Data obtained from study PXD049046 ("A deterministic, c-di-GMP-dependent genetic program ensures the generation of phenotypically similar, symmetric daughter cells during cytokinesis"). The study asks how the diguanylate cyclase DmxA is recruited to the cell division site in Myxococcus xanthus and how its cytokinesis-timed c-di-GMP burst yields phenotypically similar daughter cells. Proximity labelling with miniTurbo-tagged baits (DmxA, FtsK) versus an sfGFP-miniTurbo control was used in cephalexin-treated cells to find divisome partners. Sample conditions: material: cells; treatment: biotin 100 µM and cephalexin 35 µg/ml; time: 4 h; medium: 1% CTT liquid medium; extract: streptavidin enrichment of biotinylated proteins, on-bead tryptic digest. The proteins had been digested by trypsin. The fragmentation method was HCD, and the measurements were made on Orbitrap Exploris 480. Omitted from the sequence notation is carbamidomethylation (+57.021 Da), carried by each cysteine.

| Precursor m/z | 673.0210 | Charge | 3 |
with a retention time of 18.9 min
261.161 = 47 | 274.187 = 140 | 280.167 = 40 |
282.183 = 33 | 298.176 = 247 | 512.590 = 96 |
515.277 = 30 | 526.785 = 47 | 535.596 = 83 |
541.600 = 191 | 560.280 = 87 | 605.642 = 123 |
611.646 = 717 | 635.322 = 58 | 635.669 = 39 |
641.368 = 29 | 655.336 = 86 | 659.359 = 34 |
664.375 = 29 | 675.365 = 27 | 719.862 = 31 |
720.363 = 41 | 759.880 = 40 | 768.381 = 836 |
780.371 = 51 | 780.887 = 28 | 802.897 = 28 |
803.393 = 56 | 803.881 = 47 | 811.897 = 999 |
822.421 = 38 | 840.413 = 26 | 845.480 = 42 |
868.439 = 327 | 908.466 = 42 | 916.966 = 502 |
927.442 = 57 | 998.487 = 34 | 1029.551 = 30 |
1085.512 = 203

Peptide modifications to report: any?
No, nothing to report.

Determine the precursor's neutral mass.
2016.041 Da, found by subtracting 1.00728 from the m/z and multiplying the difference by 3.

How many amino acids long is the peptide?
It has 17 residues.

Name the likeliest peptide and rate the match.
LAPLSPEQEHNLREEVR, probability 99%

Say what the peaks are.
ion	m/z
y13(2+)	811.897
y12(2+)	768.381
y15(3+)	611.646
y15(2+)	916.966
y14(2+)	868.439
internal PLS	298.176
y2	274.187
y10(2+)	655.336
y16(3+)	635.322
y8(2+)	526.785
y11(2+) iso1	720.363
internal PLS-18	280.167
b3	282.183
y11(2+)	719.862
y13-18(2+)	802.897